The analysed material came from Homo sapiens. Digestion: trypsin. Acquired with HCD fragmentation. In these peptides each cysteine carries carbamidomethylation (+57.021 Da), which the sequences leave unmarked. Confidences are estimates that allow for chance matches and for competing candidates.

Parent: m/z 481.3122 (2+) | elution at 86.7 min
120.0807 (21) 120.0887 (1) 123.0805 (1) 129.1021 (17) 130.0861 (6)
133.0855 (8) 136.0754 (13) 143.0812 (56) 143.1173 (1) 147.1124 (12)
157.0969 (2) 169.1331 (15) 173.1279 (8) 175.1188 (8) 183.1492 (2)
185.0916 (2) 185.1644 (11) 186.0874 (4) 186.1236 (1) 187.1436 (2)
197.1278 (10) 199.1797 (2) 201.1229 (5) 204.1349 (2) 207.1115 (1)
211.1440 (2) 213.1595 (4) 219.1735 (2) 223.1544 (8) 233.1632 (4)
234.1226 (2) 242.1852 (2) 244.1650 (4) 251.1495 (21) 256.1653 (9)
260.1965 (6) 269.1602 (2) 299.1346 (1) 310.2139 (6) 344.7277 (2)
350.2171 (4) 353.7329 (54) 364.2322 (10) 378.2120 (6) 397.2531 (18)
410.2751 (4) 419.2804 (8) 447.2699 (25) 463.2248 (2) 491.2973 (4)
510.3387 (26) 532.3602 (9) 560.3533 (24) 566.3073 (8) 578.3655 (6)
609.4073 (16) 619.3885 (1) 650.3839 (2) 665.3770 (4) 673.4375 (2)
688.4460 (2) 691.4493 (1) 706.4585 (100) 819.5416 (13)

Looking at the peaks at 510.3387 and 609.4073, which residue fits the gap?
Between the peaks lies a gap of 99.0686, matching valine (V), for which the residue mass is 99.0684.

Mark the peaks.
- 147.1124: y1
- 260.1965: y2
- 397.2531: y3
- 510.3387: y4
- 609.4073: y5
- 706.4585: y6
- 353.7329: y6++
- 819.5416: y7
- 410.2751: y7++
- 143.0812: b1
- 256.1653: b2
- 129.1021: y1-H2O
- 130.0861: y1-NH3
- 242.1852: y2-H2O
- 169.1331: internal PV-CO
- 183.1492: internal LP-CO
- 185.1644: internal VL-CO
- 197.1278: internal PV
- 211.1440: internal LP
- 213.1595: internal VL
- 223.1544: internal LH-CO
- 251.1495: internal LH
- 310.2139: internal LPV
- 350.2171: internal VLH
- 364.2322: internal LHL
- 447.2699: internal PVLH
- 560.3533: internal PVLHL

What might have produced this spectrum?
1. (carb)-VLPVLHLK: 0.99